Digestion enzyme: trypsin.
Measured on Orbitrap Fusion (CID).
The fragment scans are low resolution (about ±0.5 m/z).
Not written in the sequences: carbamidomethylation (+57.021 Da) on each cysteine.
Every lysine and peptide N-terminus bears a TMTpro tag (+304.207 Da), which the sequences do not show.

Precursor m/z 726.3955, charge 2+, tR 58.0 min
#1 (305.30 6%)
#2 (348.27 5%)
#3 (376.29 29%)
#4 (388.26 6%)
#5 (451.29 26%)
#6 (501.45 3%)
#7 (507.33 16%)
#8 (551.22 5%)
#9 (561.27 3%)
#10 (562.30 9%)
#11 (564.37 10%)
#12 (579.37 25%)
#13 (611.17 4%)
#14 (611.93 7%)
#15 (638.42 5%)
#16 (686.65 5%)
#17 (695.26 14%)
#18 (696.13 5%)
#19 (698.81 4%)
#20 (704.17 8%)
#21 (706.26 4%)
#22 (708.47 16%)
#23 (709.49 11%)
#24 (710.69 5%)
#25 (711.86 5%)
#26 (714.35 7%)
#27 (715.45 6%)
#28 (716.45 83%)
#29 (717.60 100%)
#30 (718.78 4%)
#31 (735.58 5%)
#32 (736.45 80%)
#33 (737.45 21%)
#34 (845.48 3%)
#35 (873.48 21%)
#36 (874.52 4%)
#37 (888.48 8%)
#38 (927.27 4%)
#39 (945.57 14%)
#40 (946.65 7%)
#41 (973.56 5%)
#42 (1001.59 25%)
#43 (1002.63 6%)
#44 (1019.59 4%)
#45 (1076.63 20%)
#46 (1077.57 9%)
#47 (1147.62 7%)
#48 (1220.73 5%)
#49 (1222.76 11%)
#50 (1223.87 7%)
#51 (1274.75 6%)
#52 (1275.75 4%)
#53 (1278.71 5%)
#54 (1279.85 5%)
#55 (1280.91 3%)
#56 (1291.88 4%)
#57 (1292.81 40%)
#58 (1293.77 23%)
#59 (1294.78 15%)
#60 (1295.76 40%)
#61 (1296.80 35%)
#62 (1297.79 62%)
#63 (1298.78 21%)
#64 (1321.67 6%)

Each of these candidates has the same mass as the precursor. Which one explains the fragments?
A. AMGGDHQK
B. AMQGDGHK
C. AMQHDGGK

Selected: A, AMGGDHQK.

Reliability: 0.99
Explained peaks: {"precursor-18^2": 717.60, "y3": 716.45, "b5": 736.45, "b1": 376.29, "y1": 451.29, "y2": 579.37, "b7": 1001.59, "b5+i": 737.45, "b6": 873.48, "y7": 1076.63, "a5": 708.47, "b2": 507.33, "y6": 945.57, "b3": 564.37, "y7+i": 1077.57, "y5": 888.48, "y6+i": 946.65, "b7+i": 1002.63, "a1": 348.27, "a7": 973.56, "b6+i": 874.52, "a6": 845.48}